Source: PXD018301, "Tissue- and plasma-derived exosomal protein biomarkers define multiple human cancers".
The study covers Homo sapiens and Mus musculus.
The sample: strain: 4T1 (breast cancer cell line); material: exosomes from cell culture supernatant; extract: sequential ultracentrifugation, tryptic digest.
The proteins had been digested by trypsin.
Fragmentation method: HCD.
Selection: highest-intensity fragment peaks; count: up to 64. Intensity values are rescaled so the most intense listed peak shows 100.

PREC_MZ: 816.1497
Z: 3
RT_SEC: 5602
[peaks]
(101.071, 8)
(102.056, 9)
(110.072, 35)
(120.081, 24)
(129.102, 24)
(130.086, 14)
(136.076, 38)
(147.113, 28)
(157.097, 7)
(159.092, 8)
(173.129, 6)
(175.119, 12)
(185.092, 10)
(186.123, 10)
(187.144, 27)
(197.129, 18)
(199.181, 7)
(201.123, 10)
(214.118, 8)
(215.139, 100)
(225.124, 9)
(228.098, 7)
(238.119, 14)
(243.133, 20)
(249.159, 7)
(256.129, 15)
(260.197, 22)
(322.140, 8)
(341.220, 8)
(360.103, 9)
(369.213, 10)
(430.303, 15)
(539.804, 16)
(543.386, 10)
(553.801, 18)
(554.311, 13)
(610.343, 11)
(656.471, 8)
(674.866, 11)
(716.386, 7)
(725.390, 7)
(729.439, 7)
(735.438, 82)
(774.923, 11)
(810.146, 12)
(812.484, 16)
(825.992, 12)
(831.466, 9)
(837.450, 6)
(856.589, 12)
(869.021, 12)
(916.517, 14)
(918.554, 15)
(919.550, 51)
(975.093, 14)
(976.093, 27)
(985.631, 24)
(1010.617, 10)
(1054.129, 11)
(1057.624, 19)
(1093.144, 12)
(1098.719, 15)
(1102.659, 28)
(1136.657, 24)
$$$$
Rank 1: ELPSALK[Carbamidomethyl]SALSGHLETVILGLLK (confidence 75%); or ELPSALKSALSGH[Carbamidomethyl]LETVILGLLK (confidence 15%)
These differ only in where the modification sits.
From protein: Annexin A2 (Anxa2, P07356) | Location: 82-104 | Species: Mus musculus | Precursor neutral mass: 2445.427 Da
Assignments (top candidate):
* 215.139 = a2
* 735.438 = y21(3+)
* 110.072 = imm. H
* 147.113 = y1
* 1102.659 = y21(2+)
* 187.144 = y3(2+)
* 985.631 = y9
* 129.102 = y1-18
* 260.197 = y2
* 243.133 = b2
* 430.303 = y4
* 1098.719 = y10
* 256.129 = int(PSA)
* 918.554 = y17(2+)
* 975.093 = y18(2+)
* 130.086 = y1-17
* 238.119 = int(PSA-18)
* 825.992 = y16(2+)
* 810.146 = parent-18(3+)
* 856.589 = y8
* 674.866 = b13(2+)
* 1054.129 = y20(2+)
* 543.386 = y5
* 369.213 = int(LPSA)
* 185.092 = int(PS)
* 201.123 = int(LS)
* 1010.617 = y19(2+)
* 225.124 = b2-18
* 102.056 = a1
* 656.471 = y6
* 157.097 = int(PS-28)
* 173.129 = int(LS-28)
* 837.450 = b16-18(2+)